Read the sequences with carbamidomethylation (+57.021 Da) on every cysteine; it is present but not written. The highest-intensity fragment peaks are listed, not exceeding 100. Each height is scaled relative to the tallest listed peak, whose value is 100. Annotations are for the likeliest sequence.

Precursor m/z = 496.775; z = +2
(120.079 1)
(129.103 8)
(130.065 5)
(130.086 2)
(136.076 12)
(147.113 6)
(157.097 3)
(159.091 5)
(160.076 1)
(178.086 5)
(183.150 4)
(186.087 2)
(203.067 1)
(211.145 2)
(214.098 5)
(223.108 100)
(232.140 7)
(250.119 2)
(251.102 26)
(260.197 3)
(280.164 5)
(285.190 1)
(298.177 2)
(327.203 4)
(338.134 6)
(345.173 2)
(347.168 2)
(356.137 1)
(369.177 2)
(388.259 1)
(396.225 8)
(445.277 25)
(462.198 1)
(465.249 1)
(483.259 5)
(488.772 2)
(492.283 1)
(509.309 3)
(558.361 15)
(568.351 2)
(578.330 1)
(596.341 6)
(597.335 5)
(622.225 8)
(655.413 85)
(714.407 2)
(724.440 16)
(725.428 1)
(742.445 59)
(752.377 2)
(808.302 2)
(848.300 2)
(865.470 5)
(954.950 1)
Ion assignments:
129.10,y1-H2O
130.09,y1-NH3
136.08,immonium Y
147.11,y1
183.15,int(PL-CO)
186.09,int(GQ)
211.15,int(PL)
223.11,a2
251.10,b2
260.20,y2
280.16,int(SPL-H2O)
298.18,int(SPL)
338.13,b3
388.26,y3
396.23,int(PLGQ)
445.28,y4
509.31,int(PLGQI)
558.36,y5
655.41,y6
724.44,y7-H2O
742.45,y7
Hits:
#1 SYSPLGQIK [confident]
Formula: C45H73N11O14
Explained intensity: 80%
Bonds covered: 7 of 8
Organism: Plasmodium falciparum
Observed mass: 991.535 Da
Order not shown by the fragments: S1-Y2

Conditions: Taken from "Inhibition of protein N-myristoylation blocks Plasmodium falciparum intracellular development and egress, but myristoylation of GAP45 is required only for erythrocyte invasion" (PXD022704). Species: Plasmodium falciparum 3D7. The digestion used trypsin. Data acquired on Q Exactive.